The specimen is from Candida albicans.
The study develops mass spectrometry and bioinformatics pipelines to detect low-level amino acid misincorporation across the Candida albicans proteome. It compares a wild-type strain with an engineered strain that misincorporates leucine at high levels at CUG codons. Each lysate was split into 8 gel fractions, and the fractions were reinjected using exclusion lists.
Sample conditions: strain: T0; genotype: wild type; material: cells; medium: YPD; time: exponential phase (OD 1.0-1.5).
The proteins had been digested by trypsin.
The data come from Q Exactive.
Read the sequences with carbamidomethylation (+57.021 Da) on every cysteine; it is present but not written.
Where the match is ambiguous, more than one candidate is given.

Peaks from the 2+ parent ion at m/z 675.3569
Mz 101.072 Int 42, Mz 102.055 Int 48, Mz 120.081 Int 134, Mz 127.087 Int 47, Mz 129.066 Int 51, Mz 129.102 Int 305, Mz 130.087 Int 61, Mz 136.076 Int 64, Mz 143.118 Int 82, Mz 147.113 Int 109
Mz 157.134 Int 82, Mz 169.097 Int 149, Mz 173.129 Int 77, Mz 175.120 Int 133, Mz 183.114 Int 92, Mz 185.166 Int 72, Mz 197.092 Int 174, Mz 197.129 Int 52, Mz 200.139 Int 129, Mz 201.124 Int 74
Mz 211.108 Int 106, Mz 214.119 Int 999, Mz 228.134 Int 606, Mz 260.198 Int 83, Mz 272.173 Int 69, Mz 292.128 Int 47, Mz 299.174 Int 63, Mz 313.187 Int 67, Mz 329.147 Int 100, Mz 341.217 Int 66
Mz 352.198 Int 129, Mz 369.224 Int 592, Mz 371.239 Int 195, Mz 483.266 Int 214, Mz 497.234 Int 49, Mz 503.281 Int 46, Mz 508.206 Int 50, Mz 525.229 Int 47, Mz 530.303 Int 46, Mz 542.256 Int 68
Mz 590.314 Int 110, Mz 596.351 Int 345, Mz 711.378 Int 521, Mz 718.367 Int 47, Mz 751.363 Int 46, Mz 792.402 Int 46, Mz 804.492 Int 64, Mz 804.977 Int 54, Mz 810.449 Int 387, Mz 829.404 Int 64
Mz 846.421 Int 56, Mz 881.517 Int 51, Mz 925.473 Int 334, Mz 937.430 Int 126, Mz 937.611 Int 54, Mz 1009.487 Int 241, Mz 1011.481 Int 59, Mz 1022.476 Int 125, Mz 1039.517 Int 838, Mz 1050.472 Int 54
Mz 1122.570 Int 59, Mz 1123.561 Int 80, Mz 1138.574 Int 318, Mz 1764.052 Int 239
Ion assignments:
y1 +K 147.113
y2 +L 260.198
y5 +AGD 503.281
y6 +S 590.314
y7 +Q 718.367
y8 +Q 846.421
y9 +Y 1009.487
y10 +I 1122.570
b2 +LN 228.134
b3 +I 341.217
y1-H2O 129.102
y1-NH3 130.087
b2-NH3 211.108
b7-H2O 829.404
a2 200.139
Imm-Q 101.072
Imm-Y 136.076
Possible identities:
  LNIYQQSAGDLK [0.99]
Modifications: none
Elemental formula: C59H96N16O20
Calculated mass: 1348.6987 Da
Error: +0.4 ppm
Share of listed intensity explained: 22%
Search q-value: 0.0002
Organism: Candida albicans
Observed mass: 1348.699 Da
Order not shown by the fragments: L1-N2, A8-D10
Likely also present: VNVNDVDLNPPR/2 at m/z 676.35, with y1 175.120, b2 214.119, y2 272.173, b3 313.187, y3 369.224, y4 483.266, b5 542.256, y5 596.351, y6 711.378, y7 810.449, y8 925.473, y9 1039.517, y10 1138.574